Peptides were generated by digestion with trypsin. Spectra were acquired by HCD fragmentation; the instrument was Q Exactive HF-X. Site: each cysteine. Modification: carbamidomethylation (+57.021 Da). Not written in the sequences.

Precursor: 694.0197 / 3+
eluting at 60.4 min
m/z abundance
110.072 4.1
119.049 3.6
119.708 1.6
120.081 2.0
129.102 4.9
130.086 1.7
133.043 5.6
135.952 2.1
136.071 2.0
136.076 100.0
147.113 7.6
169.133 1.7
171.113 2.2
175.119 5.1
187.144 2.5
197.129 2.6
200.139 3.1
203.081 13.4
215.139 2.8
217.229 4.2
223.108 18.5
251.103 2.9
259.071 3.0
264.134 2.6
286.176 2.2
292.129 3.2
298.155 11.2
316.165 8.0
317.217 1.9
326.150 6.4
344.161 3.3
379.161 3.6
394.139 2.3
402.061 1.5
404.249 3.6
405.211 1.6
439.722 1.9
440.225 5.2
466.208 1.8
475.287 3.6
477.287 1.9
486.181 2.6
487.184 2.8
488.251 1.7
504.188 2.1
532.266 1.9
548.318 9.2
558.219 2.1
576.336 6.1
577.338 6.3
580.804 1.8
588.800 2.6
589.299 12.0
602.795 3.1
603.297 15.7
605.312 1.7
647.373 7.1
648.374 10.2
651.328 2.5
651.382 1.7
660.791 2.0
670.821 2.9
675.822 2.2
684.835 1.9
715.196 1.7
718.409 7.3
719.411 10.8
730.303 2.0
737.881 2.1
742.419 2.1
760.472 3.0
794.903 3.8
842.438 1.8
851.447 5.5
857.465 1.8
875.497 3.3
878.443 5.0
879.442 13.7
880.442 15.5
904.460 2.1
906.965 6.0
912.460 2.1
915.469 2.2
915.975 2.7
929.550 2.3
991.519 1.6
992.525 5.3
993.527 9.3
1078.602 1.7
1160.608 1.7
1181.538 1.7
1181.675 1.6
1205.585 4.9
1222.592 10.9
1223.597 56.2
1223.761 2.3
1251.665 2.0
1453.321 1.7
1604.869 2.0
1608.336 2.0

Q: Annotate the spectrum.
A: imm. H 110.072; imm. Y 136.076; y1 175.119; a2 223.108; b2 251.103; b3 379.161; int. YQL 405.211; y4 548.318; b11++ 660.791; y12++ 737.881; y6 760.472; y13++ 794.903; y14-H2O++ 842.438; y14++ 851.447; y7 875.497; y15-NH3++ 906.965; y15++ 915.469; y15++ isotope 915.975

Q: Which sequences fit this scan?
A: {"SYQLNSHHTHDLVPYLR": "99%"}

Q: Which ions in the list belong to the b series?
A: b2, b3 and b11.

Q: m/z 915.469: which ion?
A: At m/z 915.469: y15++, corresponding to the last 15 residues (QLNSHHTHDLVPYLR), charge 2+.

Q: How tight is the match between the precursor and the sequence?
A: Referenced to the computed m/z of 694.0168, the error is +4.2 ppm.

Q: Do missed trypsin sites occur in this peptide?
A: No missed sites.